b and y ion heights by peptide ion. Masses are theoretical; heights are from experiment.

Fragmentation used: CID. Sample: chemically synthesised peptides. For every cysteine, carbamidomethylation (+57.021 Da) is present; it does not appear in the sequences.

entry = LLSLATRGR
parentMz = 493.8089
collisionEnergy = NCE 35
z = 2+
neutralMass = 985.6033
M/Z | intensity | Annotation
175.119 | 34 | y1
227.175 | 82 | b2
232.140 | 16 | y2
245.148 | 7 | y4++
280.667 | 6 | y5++
314.207 | 24 | b3
337.209 | 21 | y6++
378.242 | 7 | b7++
380.725 | 100 | y7++
388.242 | 13 | y3
406.753 | 7 | b8++
427.292 | 15 | b4
437.267 | 96 | y8++
498.329 | 3 | b5
560.326 | 32 | y5
599.376 | 4 | b6
673.410 | 15 | y6
755.477 | 15 | b7
760.442 | 68 | y7
812.499 | 26 | b8
873.526 | 15 | y8

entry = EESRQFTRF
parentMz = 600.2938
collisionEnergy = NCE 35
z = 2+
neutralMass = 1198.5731
M/Z | intensity | Annotation
322.187 | 2 | y2
389.180 | 2 | b6++
423.235 | 6 | y3
427.735 | 1 | y6++
471.251 | 100 | y7++
502.226 | 5 | b4
517.754 | 30 | b8++
535.773 | 33 | y8++
570.303 | 11 | y4
698.362 | 11 | y5
777.353 | 2 | b6
878.400 | 4 | b7

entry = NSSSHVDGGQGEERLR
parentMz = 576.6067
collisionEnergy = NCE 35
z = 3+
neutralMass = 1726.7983
M/Z | intensity | Annotation
175.119 | 1 | y1
202.082 | 5 | b2
222.656 | 4 | y3++
287.177 | 8 | y4++
288.203 | 1 | y2
364.154 | 2 | b7++
380.209 | 2 | y6++
421.175 | 1 | b9++
444.304 | 2 | y3
472.749 | 2 | y8++
485.205 | 3 | b10++
501.260 | 83 | y9++
513.205 | 8 | b5
513.715 | 4 | b11++
558.773 | 100 | y10++
608.307 | 31 | y11++
612.274 | 6 | b6
642.758 | 1 | b13++
676.837 | 50 | y12++
702.389 | 2 | y5
720.809 | 59 | b14++
727.301 | 16 | b7
759.411 | 2 | y6
763.869 | 68 | y14++
777.351 | 5 | b15++
807.385 | 12 | y15++
1001.512 | 4 | y9
1155.466 | 1 | b12

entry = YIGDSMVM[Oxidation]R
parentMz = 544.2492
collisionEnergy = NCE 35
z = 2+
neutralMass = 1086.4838
M/Z | intensity | Annotation
175.119 | 3 | y1
277.155 | 19 | b2
322.154 | 3 | y2
334.176 | 1 | b3
421.223 | 6 | y3
449.203 | 7 | b4
462.717 | 5 | y8++
536.235 | 28 | b5
552.263 | 3 | y4
639.295 | 14 | y5
667.276 | 2 | b6
754.322 | 5 | y6
766.344 | 2 | b7
811.344 | 100 | y7
913.379 | 2 | b8
924.428 | 2 | y8

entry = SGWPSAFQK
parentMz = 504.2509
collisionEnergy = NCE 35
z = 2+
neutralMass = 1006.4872
M/Z | intensity | Annotation
331.140 | 46 | b3
339.184 | 2 | y6++
428.193 | 2 | b4
432.224 | 23 | y7++
580.309 | 2 | y5
677.362 | 100 | y6
861.389 | 2 | b8

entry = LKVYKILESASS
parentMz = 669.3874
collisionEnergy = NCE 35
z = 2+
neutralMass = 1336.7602
M/Z | intensity | Annotation
193.082 | 3 | y2
242.186 | 22 | b2
264.119 | 2 | y3
341.255 | 18 | b3
351.151 | 7 | y4
429.794 | 1 | b7++
480.194 | 16 | y5
494.315 | 7 | b8++
499.264 | 1 | y9++
504.318 | 29 | b4
537.832 | 12 | b9++
548.798 | 3 | y10++
573.350 | 50 | b10++
593.278 | 20 | y6
612.845 | 18 | y11++
616.866 | 62 | b11++
632.413 | 21 | b5
706.362 | 8 | y7
745.497 | 39 | b6
834.457 | 21 | y8
858.581 | 69 | b7
987.624 | 60 | b8
997.520 | 55 | y9
1074.656 | 13 | b9
1096.589 | 100 | y10
1145.693 | 26 | b10

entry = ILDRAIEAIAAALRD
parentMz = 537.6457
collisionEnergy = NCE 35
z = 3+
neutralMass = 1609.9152
M/Z | intensity | Annotation
290.146 | 11 | y2
308.674 | 5 | y6++
365.216 | 4 | y7++
403.230 | 32 | y3
406.237 | 2 | b7++
441.756 | 18 | b8++
474.267 | 37 | y4
498.303 | 47 | b4
545.304 | 44 | y5
569.341 | 33 | b5
604.854 | 56 | b12++
616.341 | 40 | y6
661.396 | 12 | b13++
682.425 | 4 | b6
729.425 | 2 | y7
739.446 | 100 | b14++
811.467 | 2 | b7
882.504 | 16 | b8
995.588 | 5 | b9

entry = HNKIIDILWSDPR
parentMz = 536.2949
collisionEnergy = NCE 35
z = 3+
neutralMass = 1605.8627
M/Z | intensity | Annotation
175.119 | 2 | y1
272.172 | 35 | y2
417.745 | 2 | b7++
474.231 | 5 | y4
567.327 | 3 | b9++
660.310 | 6 | y5
668.356 | 100 | b11++
834.483 | 2 | b7
947.567 | 1 | b8

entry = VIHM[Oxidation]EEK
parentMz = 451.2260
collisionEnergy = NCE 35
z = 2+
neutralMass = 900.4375
M/Z | intensity | Annotation
147.113 | 6 | y1
213.160 | 11 | b2
249.131 | 3 | b4++
276.155 | 20 | y2
313.652 | 11 | b5++
345.150 | 100 | y5++
350.219 | 14 | b3
378.173 | 3 | b6++
401.692 | 20 | y6++
405.198 | 9 | y3
497.254 | 3 | b4
552.233 | 23 | y4
626.297 | 28 | b5
689.292 | 83 | y5
755.339 | 9 | b6
802.376 | 5 | y6

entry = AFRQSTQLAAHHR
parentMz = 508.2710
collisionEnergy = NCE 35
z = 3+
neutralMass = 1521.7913
M/Z | intensity | Annotation
175.119 | 20 | y1
219.113 | 2 | b2
225.122 | 15 | y3++
252.140 | 2 | b4++
260.641 | 12 | y4++
295.656 | 4 | b5++
296.159 | 22 | y5++
312.178 | 33 | y2
346.180 | 4 | b6++
352.701 | 17 | y6++
375.214 | 12 | b3
410.209 | 23 | b7++
416.730 | 7 | y7++
449.237 | 78 | y3
466.751 | 20 | b8++
467.254 | 16 | y8++
502.270 | 54 | b9++
503.272 | 93 | b4
520.274 | 75 | y4
537.788 | 7 | b10++
574.800 | 10 | y10++
590.305 | 13 | b5
591.311 | 100 | y5
606.318 | 29 | b11++
652.850 | 11 | y11++
674.847 | 51 | b12++
691.352 | 13 | b6
704.395 | 42 | y6
726.384 | 4 | y12++
819.411 | 34 | b7
832.454 | 7 | y7
932.495 | 11 | b8
933.501 | 7 | y8
1003.532 | 5 | b9
1074.569 | 11 | b10
1211.628 | 2 | b11

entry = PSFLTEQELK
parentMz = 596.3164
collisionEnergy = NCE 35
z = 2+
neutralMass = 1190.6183
M/Z | intensity | Annotation
185.092 | 6 | b2
260.197 | 9 | y2
332.160 | 23 | b3
389.239 | 7 | y3
430.740 | 2 | y7++
445.245 | 23 | b4
504.274 | 5 | y8++
517.298 | 14 | y4
546.292 | 11 | b5
547.790 | 4 | y9++
646.341 | 28 | y5
675.335 | 8 | b6
747.388 | 100 | y6
803.393 | 5 | b7
860.472 | 57 | y7
932.436 | 16 | b8
1007.541 | 66 | y8
1045.520 | 17 | b9
1094.573 | 27 | y9

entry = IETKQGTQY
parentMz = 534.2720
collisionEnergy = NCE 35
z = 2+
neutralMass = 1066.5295
M/Z | intensity | Annotation
182.081 | 7 | y1
243.134 | 41 | b2
310.140 | 7 | y2
344.182 | 7 | b3
411.187 | 3 | y3
413.209 | 5 | y7++
443.735 | 31 | b8++
468.209 | 5 | y4
472.277 | 3 | b4
477.730 | 3 | y8++
596.267 | 10 | y5
600.335 | 5 | b5
657.357 | 3 | b6
724.362 | 13 | y6
758.404 | 10 | b7
825.410 | 100 | y7
886.463 | 11 | b8
954.453 | 7 | y8

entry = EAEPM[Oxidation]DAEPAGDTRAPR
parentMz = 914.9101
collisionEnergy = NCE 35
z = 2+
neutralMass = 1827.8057
M/Z | intensity | Annotation
343.209 | 4 | y3
470.752 | 18 | y9++
570.791 | 100 | y11++
600.358 | 71 | y5
628.305 | 2 | y12++
689.245 | 11 | b6
750.349 | 57 | y14++
760.282 | 2 | b7
814.870 | 4 | y15++
843.443 | 2 | y8
850.389 | 34 | y16++
889.324 | 16 | b8
940.496 | 25 | y9
1069.538 | 2 | y10
1140.576 | 39 | y11
1229.463 | 16 | b12